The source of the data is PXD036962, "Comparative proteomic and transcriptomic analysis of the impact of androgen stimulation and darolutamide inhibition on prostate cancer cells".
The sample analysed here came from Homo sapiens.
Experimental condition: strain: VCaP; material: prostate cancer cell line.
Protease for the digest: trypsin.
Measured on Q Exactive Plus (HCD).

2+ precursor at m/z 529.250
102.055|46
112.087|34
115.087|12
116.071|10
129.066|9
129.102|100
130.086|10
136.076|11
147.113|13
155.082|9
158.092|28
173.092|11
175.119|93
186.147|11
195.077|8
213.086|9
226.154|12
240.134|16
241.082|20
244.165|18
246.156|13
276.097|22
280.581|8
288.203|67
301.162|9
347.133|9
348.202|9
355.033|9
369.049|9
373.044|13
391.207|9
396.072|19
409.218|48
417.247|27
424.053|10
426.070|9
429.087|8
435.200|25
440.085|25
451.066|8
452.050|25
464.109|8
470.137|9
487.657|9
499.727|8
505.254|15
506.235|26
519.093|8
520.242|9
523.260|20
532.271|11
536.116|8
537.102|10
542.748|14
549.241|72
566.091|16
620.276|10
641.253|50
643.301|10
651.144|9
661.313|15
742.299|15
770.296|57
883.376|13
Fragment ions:
imm E: 102.055
imm R-NH3: 112.087
y1-NH3: 158.092
y1: 175.119
a2: 213.086
b2: 241.082
y2: 288.203
y3: 417.247
parent-H2O(2+): 520.242
y4: 532.271
b5: 641.253
y5-H2O: 643.301
y5: 661.313
a6: 742.299
b6: 770.296
b7: 883.376
Likeliest peptide: [Gln->pyro-Glu]-QEREDELR
Chance of being right: 99%
Calculated mass: 1056.4836 Da; Share of listed intensity explained: 39%; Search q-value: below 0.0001; From protein: CLK4-associating serine/arginine rich protein (CLASRP, Q8N2M8); Location: 609-616; Species: Homo sapiens; Measured neutral mass: 1056.485 Da